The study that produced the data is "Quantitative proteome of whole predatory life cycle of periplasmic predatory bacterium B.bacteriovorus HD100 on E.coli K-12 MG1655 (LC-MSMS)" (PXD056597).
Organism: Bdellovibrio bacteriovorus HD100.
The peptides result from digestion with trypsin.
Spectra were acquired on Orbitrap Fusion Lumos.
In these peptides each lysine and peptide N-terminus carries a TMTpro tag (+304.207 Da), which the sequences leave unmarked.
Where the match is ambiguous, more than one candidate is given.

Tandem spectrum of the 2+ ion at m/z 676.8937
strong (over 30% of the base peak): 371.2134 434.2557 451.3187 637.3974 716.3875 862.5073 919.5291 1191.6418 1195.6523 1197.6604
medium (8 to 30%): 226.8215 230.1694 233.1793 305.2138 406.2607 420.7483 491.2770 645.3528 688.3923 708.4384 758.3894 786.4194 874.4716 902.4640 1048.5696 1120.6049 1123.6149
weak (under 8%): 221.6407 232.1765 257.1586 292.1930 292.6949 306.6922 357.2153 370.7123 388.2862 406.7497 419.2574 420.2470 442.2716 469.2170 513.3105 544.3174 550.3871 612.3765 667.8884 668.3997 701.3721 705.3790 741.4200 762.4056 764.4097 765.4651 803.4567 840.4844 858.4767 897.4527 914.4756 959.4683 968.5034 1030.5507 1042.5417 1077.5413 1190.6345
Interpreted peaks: 305.2138 is intact tag, 406.2607 is a1, 434.2557 is b1, 451.3187 is y1, 491.2770 is b2, 637.3974 is y2, 645.3528 is b4, 667.8884 is p-H2O^2+, 688.3923 is a5, 708.4384 is y3, 716.3875 is b5, 862.5073 is y5, 874.4716 is a6, 902.4640 is b6, 919.5291 is y6
Peptide candidates: {"EGPGAWK": "99%"}
Formula: C50[13C]14H99N11[15N]4O16 | Monoisotopic mass: 1351.7745 Da | Backbone bonds with an ion: 5 of 6 | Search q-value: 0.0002